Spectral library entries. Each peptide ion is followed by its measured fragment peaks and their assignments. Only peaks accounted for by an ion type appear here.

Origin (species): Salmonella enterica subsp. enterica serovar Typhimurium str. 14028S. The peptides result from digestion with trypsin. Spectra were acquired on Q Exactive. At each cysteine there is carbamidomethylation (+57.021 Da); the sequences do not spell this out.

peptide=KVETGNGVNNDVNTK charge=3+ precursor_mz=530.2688
x=129.102 y=27 y1-H2O
x=147.113 y=10 y1
x=315.170 y=12 b6^2+
x=343.677 y=13 b7^2+
x=362.207 y=13 y3
x=461.273 y=18 y4
x=576.305 y=24 y5
x=668.336 y=13 b7-H2O
x=669.323 y=14 b7-NH3
x=686.348 y=97 b7
x=690.341 y=29 y6
x=787.359 y=38 y7-NH3
x=804.386 y=100 y7
Confidence: 99%

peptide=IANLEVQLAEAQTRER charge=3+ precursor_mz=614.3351
x=157.134 y=9 a2
x=175.119 y=4 y1
x=185.129 y=8 b2
x=186.088 y=2 int(AN)
x=200.140 y=4 int(NL-CO)
x=228.135 y=5 int(NL)
x=299.171 y=9 b3
x=357.177 y=4 int(NLE)
x=537.287 y=4 y9^2+
x=541.297 y=3 b5
x=1184.605 y=8 y10-NH3
x=1201.630 y=16 y10
x=1300.692 y=45 y11
x=1429.738 y=75 y12
x=1542.830 y=36 y13
x=1639.837 y=13 y14-NH3
x=1656.864 y=100 y14
x=1710.883 y=15 y15-NH3
x=1727.904 y=93 y15
Confidence: 99%